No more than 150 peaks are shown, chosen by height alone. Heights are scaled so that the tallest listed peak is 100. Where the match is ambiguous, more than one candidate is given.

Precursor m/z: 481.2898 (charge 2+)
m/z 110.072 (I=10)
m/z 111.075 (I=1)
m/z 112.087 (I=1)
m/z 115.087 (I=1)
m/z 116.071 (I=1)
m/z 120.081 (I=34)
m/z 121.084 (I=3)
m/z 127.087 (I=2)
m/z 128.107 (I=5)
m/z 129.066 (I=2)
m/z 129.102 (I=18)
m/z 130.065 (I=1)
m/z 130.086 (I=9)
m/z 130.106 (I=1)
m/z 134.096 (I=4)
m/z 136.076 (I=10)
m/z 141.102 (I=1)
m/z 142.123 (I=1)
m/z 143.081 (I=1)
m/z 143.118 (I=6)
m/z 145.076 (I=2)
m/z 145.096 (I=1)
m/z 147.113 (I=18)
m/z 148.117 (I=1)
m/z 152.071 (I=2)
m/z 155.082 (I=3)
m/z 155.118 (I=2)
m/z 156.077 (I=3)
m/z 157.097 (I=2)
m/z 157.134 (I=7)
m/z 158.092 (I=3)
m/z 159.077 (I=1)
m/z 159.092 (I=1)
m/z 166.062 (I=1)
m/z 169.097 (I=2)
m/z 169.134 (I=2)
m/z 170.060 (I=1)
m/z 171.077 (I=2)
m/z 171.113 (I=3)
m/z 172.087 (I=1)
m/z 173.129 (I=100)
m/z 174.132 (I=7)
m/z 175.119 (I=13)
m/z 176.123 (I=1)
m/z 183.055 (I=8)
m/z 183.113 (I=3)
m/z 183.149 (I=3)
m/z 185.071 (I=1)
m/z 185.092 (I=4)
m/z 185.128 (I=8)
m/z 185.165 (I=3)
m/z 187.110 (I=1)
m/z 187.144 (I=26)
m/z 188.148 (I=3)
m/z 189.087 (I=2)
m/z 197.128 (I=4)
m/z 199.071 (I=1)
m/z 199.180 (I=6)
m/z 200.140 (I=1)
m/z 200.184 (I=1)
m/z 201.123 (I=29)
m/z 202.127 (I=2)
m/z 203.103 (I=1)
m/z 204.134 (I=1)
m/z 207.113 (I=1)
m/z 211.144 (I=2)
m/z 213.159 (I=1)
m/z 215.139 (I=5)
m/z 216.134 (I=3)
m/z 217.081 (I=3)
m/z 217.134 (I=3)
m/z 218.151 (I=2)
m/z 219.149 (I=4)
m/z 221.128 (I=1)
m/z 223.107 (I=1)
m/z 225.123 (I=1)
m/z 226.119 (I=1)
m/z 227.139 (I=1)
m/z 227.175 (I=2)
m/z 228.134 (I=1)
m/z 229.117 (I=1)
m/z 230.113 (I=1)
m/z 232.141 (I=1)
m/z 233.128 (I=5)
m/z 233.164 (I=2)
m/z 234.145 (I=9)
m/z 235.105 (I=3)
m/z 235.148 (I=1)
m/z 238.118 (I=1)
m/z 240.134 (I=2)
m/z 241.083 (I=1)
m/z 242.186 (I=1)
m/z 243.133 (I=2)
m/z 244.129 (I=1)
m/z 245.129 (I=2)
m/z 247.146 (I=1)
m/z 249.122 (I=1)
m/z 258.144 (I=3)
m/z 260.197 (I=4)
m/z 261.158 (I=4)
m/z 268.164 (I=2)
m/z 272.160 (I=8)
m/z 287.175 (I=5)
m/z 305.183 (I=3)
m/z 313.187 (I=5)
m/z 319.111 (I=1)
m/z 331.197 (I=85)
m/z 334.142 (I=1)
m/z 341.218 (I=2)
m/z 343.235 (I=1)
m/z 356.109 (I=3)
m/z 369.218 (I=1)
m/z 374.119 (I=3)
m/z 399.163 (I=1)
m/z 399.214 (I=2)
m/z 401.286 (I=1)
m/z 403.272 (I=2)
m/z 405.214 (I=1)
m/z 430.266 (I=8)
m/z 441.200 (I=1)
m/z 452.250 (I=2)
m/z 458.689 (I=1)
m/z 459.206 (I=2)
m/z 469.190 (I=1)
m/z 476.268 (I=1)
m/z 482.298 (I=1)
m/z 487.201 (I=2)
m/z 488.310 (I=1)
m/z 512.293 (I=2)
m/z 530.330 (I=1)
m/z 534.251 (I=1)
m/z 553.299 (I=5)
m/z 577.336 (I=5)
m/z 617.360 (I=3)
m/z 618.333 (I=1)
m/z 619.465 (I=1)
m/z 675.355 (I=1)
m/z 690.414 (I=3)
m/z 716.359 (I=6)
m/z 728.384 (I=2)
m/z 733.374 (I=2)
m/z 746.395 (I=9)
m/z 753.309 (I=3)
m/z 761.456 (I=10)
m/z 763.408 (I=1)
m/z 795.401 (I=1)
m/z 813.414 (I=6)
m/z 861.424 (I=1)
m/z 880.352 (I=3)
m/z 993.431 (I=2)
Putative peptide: TVALFVPSK
Match probability: 99%
Alternatives: none
Monoisotopic mass: 960.5644 Da
Error: +0.7 ppm
Explained intensity: 59%
Backbone bonds with an ion: 7 of 8
Measured neutral mass: 960.565 Da
Order not fixed by the main ion series: T1-V2
Peak identities: 120.081 (Imm-F), 121.084 (Imm-F M+1), 129.102 (y(1)-H2O), 130.086 (y(1)-NH3), 130.106 (y(1)-H2O M+1), 143.118 (internal VA-CO), 147.113 (y(1)), 148.117 (y(1) M+1), 157.097 (internal PS-CO), 157.134 (internal AL-CO), 169.134 (internal VP-CO), 171.113 (internal VA), 173.129 (a(2)), 174.132 (a(2) M+1), 183.113 (b(2)-H2O), 185.092 (internal PS), 185.128 (internal AL), 197.128 (internal VP), 201.123 (b(2)), 202.127 (b(2) M+1), 216.134 (y(2)-H2O), 219.149 (internal FV-CO), 233.164 (internal LF-CO), 234.145 (y(2)), 235.148 (y(2) M+1), 247.146 (internal FV), 261.158 (internal LF), 272.160 (b(3)), 313.187 (y(3)-H2O), 331.197 (y(3)), 430.266 (y(4)), 577.336 (y(5)), 690.414 (y(6)), 761.456 (y(7))

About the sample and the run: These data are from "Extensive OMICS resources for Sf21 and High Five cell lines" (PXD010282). Organisms in this study: Spodoptera frugiperda and Trichoplusia ni. Sample details: strain: Sf21; material: cells; extract: tryptic peptides, high pH reversed-phase prefractionated; method: MaxQuant Andromeda peak list, HCD FTMS. For digestion, trypsin was used. Charge deconvolution was applied to those fragments whose charge was readable.